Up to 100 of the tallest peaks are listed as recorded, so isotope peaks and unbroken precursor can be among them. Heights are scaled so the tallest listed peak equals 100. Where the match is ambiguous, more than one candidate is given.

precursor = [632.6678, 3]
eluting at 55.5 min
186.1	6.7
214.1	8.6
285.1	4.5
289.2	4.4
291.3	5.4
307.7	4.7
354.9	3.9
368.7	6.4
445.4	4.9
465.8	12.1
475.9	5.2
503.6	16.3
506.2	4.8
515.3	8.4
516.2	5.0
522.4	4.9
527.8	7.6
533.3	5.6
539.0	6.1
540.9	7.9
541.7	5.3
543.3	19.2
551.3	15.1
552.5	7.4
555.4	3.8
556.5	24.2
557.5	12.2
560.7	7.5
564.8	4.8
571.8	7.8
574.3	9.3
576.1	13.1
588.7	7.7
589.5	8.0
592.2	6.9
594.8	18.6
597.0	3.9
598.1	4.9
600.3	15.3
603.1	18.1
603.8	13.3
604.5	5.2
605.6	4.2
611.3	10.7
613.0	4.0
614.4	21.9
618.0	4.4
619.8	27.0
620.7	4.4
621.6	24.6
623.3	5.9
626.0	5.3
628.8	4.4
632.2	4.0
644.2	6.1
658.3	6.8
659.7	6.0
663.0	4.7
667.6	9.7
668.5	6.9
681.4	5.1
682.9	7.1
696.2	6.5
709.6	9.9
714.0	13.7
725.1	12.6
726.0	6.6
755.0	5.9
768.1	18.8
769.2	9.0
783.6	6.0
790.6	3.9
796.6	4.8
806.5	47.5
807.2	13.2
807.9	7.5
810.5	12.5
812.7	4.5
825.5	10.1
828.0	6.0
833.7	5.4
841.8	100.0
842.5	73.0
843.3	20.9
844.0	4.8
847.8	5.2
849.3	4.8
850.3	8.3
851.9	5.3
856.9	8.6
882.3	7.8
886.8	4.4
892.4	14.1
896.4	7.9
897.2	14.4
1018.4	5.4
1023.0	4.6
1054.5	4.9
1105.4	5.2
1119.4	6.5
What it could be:
- GRAQGGGALRAPSQGSGAAAR: 98%
Calculated monoisotopic mass: 1894.9834 Da
Error: -1.0 ppm
Bonds covered: 6 of 20
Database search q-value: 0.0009
Protein match: Brain-specific serine protease 4 (PRSS22, Q9GZN4)
Location: 296-316
Taxon: Homo sapiens
Stretches of unproven order: G1-R2, Q4-G5, G6-A8, R10-A19, A20-R21
Assigned peaks: 841.8 (y19²⁺), 806.5 (y18²⁺), 621.6 (y13²⁺), 551.3 (b19³⁺), 714.0 (y16²⁺), 214.1 (b2), 515.3 (y6-NH3), 186.1 (a2), 564.8 (y12²⁺), 285.1 (b3)

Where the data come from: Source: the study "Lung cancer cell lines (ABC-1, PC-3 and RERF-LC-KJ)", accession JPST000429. The sample was obtained from Homo sapiens. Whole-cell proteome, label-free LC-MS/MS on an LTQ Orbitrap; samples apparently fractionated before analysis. Sample conditions: strain: ABC-1; material: cells; health: lung adenocarcinoma. The proteins underwent trypsin digestion. The instrument was LTQ Orbitrap, and the fragmentation method was CID. Fragment masses are of low resolution, good to about 0.5 m/z.